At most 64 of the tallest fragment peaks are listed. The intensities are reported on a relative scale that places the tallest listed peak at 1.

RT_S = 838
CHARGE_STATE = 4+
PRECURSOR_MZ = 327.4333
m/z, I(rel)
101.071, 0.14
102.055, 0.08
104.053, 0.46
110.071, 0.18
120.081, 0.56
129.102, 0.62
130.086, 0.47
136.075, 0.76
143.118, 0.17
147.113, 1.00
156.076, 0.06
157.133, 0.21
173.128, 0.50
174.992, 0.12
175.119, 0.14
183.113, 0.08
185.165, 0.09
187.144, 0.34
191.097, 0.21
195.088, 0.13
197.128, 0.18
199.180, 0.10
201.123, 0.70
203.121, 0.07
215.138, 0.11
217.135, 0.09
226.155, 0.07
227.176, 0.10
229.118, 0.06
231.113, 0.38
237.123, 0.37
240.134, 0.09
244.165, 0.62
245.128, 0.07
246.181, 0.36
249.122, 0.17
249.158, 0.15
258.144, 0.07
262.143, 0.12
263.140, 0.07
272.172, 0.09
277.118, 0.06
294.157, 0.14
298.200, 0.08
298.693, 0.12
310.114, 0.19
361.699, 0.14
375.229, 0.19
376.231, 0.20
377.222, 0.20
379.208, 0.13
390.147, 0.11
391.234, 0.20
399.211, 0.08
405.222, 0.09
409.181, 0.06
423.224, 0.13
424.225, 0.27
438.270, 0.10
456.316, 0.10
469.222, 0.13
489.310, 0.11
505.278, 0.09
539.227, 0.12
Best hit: GHDVDGIQIKPK
Confidence: 0.90
Modifications: none
Molecular formula: C57H95N17O18
Calculated monoisotopic mass: 1305.7041 Da
Mass error: -0.0 ppm
Share of listed intensity explained: 27%
Bonds covered: 5 of 11
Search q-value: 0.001
Annotation:
ion	m/z
Imm-Q	101.07
Imm-H	110.07
y1-H2O	129.10
y1-NH3	130.09
y1	147.11
b2	195.09
y2-H2O	226.16
y2	244.17
y5-NH3++	298.69
b3	310.11
b4	409.18

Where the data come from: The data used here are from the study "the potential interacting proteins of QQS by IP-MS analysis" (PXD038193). Biological source: Arabidopsis thaliana. The sample: material: anthers; time: flower stage 12-15; genotype: wild type; extract: anti-FLAG immunoprecipitation. The protein sample was treated with trypsin for digestion. Fragmentation was carried out by HCD, with LTQ as the instrument.